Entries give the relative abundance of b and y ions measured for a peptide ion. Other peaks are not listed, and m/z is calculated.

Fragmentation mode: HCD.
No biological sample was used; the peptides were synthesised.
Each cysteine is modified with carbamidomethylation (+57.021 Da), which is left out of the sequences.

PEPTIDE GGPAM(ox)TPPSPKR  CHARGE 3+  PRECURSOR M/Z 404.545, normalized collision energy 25
115.050|0.15 b2
175.119|0.10 y1
200.637|0.10 y3^2+
212.103|0.25 b3
283.140|0.10 b4
292.679|0.10 y5^2+
341.206|1.00 y6^2+
391.730|0.40 y7^2+
400.267|0.40 y3
430.175|0.10 b5
465.247|0.50 y8^2+
487.299|0.20 y4
500.766|0.65 y9^2+
531.223|0.05 b6
549.292|0.65 y10^2+
584.352|0.55 y5
681.404|0.70 y6
782.452|0.15 y7

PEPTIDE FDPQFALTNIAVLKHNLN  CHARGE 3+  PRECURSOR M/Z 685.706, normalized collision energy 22
263.103|0.38 b2
635.282|0.08 b5
675.399|0.15 y12^2+
710.917|0.38 y13^2+
784.451|0.46 y14^2+
848.481|0.15 y15^2+
897.007|1.00 y16^2+

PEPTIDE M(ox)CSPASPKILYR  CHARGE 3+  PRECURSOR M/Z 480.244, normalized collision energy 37
175.119|0.39 y1
308.073|0.17 b2
338.182|0.19 y2
346.726|0.08 y5^2+
395.105|0.09 b3
395.253|0.32 y6^2+
438.769|0.26 y7^2+
451.266|0.66 y3
474.287|0.08 y8^2+
522.814|0.35 y9^2+
563.195|0.03 b5
564.350|1.00 y4
566.330|0.16 y10^2+
646.345|0.02 y11^2+
692.445|0.34 y5
789.498|0.82 y6
876.530|0.34 y7
947.567|0.27 y8
1044.620|0.15 y9

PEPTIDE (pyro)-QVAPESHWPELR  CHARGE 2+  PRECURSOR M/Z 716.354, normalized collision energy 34
175.119|0.18 y1
211.108|0.02 b2
282.145|0.02 b3
288.203|0.49 y2
379.198|0.04 b4
417.246|0.05 y3
419.222|0.09 y6^2+
462.738|0.13 y7^2+
508.240|0.03 b5
514.298|1.00 y4
527.259|0.03 y8^2+
575.786|0.48 y9^2+
595.272|0.02 b6
611.304|0.09 y10^2+
700.378|0.60 y5
732.331|0.17 b7
837.437|0.20 y6
918.410|0.07 b8
924.469|0.22 y7
1015.463|0.01 b9
1053.511|0.10 y8
1144.506|0.03 b10
1150.564|0.15 y9

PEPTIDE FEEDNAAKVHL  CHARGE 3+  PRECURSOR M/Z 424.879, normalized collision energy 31
132.102|0.16 y1
269.161|1.00 y2
277.118|0.27 b2
319.703|0.07 y6^2+
368.229|0.33 y3
376.724|0.15 y7^2+
406.161|0.03 b3
434.238|0.12 y8^2+
496.324|0.32 y4
498.759|0.16 y9^2+
521.188|0.05 b4
563.280|0.12 y10^2+
567.361|0.45 y5
638.398|0.28 y6
752.441|0.13 y7
867.468|0.16 y8

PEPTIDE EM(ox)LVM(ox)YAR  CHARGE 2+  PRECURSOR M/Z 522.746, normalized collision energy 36
175.119|0.41 y1
246.156|0.27 y2
277.085|0.39 b2
328.165|0.05 y5^2+
390.169|0.09 b3
409.219|0.70 y3
556.255|1.00 y4
655.323|0.68 y5
768.407|0.61 y6

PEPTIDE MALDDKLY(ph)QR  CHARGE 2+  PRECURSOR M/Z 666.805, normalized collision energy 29
175.119|0.21 y1
203.085|0.46 b2
303.178|0.05 y2
316.169|0.16 b3
394.197|0.13 y5^2+
431.196|0.16 b4
451.710|0.26 y6^2+
509.224|0.33 y7^2+
546.207|0.41 y3
565.766|1.00 y8^2+
601.284|0.57 y9^2+
659.291|0.49 y4
787.386|0.52 y5
902.413|0.43 y6
1017.440|0.52 y7
1030.432|0.04 b8
1130.524|0.33 y8
1158.490|0.04 b9
1201.561|0.10 y9